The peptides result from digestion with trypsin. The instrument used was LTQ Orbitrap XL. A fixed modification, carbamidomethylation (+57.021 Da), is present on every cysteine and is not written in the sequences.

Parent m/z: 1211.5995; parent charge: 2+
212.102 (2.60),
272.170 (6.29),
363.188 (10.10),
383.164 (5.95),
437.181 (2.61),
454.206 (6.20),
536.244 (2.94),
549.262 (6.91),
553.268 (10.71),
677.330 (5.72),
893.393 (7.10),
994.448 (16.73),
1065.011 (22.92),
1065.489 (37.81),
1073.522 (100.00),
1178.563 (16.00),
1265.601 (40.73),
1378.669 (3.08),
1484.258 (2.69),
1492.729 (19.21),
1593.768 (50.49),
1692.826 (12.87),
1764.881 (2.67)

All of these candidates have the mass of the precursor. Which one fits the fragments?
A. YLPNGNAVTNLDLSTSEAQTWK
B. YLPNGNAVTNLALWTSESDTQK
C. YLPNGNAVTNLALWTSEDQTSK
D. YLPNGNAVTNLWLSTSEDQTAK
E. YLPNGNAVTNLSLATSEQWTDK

E
Matched b and y ions per candidate: 6 for A, 6 for B, 6 for C, 6 for D and 13 for E.

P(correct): 99%
Peaks accounted for: y3 (363.188); y4 (549.262); y5 (677.330); y7 (893.393); y8 (994.448); y9 (1065.489); y10 (1178.563); y11 (1265.601); y12 (1378.669); y13 (1492.729); y14 (1593.768); y15 (1692.826); y20^2+ (1073.522); y20-NH3^2+ (1065.011); internal-PN (212.102); internal-PNGN (383.164); internal-PNGNA (454.206); internal-PNGNAV (553.268)